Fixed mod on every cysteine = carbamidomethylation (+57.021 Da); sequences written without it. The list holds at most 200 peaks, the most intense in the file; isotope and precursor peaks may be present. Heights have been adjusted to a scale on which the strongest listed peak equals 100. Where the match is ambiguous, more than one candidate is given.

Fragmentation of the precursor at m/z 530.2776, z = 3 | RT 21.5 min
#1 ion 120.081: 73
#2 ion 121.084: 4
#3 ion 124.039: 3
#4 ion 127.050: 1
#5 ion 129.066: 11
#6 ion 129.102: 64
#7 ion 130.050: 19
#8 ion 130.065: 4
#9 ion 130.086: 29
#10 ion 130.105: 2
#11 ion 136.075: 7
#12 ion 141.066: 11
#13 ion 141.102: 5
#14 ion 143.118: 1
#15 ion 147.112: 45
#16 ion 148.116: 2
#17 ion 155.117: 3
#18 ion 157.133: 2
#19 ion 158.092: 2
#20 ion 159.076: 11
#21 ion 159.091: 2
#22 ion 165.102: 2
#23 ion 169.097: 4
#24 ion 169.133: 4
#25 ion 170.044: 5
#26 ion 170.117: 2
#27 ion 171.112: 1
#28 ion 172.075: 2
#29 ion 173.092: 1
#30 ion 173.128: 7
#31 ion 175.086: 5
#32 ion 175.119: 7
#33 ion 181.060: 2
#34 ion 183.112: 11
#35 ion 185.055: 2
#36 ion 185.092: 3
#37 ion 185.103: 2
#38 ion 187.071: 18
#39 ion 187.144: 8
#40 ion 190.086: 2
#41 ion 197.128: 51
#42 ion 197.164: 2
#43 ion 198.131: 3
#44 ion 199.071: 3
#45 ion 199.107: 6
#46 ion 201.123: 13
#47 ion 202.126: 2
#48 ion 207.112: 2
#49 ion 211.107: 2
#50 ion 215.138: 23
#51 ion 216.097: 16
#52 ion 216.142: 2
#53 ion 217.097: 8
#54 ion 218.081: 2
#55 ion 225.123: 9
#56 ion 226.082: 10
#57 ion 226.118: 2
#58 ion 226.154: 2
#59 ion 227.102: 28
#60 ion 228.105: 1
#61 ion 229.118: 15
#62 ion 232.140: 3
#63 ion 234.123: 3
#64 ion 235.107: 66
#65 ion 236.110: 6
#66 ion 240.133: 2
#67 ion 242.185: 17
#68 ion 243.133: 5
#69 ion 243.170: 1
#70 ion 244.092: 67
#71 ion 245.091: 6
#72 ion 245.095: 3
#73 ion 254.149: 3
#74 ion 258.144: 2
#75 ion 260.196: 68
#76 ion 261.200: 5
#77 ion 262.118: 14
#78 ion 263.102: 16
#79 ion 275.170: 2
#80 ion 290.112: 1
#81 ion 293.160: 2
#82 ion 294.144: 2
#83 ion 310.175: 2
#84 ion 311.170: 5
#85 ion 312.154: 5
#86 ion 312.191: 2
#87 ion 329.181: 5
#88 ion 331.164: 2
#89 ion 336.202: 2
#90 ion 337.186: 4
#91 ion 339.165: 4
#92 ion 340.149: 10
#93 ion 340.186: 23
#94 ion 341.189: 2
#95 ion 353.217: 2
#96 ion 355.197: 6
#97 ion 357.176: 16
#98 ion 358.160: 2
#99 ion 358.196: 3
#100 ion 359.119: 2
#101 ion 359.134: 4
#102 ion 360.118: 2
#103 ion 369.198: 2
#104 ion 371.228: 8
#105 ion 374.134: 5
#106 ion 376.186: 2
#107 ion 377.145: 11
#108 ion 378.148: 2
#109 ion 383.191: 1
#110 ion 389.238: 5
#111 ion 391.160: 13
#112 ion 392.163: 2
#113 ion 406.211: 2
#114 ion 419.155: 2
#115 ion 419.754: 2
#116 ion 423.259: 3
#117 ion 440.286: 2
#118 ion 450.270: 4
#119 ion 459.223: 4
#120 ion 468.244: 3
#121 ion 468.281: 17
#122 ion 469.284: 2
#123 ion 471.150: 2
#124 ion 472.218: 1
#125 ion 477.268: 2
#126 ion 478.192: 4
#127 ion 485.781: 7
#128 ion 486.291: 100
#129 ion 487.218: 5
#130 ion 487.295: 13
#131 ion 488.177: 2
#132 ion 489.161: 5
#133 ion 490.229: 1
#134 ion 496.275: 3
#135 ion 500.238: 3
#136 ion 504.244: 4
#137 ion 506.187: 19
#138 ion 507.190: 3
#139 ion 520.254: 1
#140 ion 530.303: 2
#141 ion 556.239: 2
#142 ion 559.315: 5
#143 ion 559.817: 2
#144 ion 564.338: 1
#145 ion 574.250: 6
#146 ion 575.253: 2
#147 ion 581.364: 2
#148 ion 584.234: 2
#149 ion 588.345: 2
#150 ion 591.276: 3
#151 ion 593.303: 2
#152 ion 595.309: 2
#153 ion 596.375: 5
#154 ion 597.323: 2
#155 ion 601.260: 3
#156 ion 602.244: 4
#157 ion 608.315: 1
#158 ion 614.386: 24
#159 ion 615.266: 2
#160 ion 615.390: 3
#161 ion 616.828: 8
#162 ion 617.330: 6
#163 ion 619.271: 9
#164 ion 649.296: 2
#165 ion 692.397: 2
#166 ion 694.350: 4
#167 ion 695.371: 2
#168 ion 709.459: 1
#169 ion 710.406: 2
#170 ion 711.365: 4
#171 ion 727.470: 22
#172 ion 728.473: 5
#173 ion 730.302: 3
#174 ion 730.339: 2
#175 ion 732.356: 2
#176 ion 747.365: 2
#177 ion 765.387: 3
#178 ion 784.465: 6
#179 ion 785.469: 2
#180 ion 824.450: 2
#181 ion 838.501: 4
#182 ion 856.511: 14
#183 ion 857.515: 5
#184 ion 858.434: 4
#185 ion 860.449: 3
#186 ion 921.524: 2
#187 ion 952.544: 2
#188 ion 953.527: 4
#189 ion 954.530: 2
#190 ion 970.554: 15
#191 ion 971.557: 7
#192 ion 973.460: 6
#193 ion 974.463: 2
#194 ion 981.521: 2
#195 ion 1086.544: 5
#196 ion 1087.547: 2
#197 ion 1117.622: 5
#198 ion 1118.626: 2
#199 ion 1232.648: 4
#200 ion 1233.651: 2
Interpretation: GGEIDFNELKPEIK
ID confidence: 0.99
Theoretical neutral mass: 1587.8144 Da | Explained intensity: 72% | Backbone bonds with an ion: 11 of 13 | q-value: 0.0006 | From protein: peptidylprolyl isomerase (surA, Q1PW67) | Position in protein: 296-309 | Taxon: Kuenenia stuttgartiensis | Stretches of unproven order: G1-E3
What each peak is:
mz,ion
147.112,y1 +K
260.196,y2 +I
389.238,y3 +E
486.291,y4 +P
614.386,y5 +K
727.470,y6 +L
856.511,y7 +E
970.554,y8 +N
485.781,y8++
1117.622,y9 +F
559.315,y9++
1232.648,y10 +D
616.828,y10++
244.092,b3 +GGE
357.176,b4 +I
619.271,b6 +DF
129.102,y1-H2O
130.086,y1-NH3
242.185,y2-H2O
243.170,y2-NH3
371.228,y3-H2O
468.281,y4-H2O
596.375,y5-H2O
709.459,y6-H2O
838.501,y7-H2O
419.754,y7-H2O++
952.544,y8-H2O
953.527,y8-NH3
477.268,y8-NH3++
608.315,y10-NH3++
226.082,b3-H2O
339.165,b4-H2O
601.260,b6-H2O
216.097,a3
329.181,a4
591.276,a6
159.076,GE-CO internal
187.071,GE internal
199.107,PE-CO internal
201.123,ID-CO internal
215.138,EI-CO internal
225.123,EI-H2O internal
226.154,KP internal
227.102,PE internal
229.118,ID internal
234.123,FN-CO internal
235.107,DF-CO internal
243.133,EI internal
262.118,FN internal
263.102,DF internal
337.186,KPE-H2O internal
340.149,EID-H2O internal
340.186,PEI internal
355.197,KPE internal
358.160,EID internal
376.186,IDF internal
377.145,DFN internal
391.160,FNE internal
490.229,IDFN internal
504.244,FNEL internal
506.187,DFNE internal
120.081,immonium F
121.084,immonium F isotope
148.116,y1 isotope
202.126,ID-CO internal isotope
216.142,EI-CO internal isotope
228.105,PE internal isotope
236.110,DF-CO internal isotope
245.095,b3 isotope
261.200,y2 isotope
341.189,PEI internal isotope
378.148,DFN internal isotope
392.163,FNE internal isotope
469.284,y4-H2O isotope
487.295,y4 isotope
507.190,DFNE internal isotope
559.817,y9++ isotope
615.390,y5 isotope
617.330,y10++ isotope
728.473,y6 isotope
857.515,y7 isotope
954.530,y8-NH3 isotope
971.557,y8 isotope
1118.626,y9 isotope
1233.651,y10 isotope

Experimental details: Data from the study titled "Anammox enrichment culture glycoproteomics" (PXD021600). Organisms in this study: Candidatus Kuenenia stuttgartensis and Candidatus Brocadia sapporoensis. Recorded for this sample: material: enrichment culture biomass. The protein sample was treated with trypsin for digestion. Fragmentation was carried out by HCD, with Q Exactive as the instrument.